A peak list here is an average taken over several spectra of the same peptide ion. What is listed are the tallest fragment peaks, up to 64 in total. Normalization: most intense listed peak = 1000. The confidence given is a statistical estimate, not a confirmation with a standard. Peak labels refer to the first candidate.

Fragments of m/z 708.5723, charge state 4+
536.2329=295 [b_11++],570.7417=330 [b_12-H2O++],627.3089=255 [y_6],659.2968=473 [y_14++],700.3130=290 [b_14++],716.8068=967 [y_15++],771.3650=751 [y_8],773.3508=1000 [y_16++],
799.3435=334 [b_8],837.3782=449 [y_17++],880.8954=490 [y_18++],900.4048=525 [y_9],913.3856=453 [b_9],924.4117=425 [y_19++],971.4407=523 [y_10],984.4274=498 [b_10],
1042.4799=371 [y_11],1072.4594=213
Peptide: TVSGHTESNASSQLDSSTAAEGSGHQSAK - probable, 90%
Intensity explained: 98%
Order not fixed by the main ion series: T1-S8, S16-T18, G22-S23, G24-K29

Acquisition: Species of origin: Zea mays. Acquired with CID fragmentation.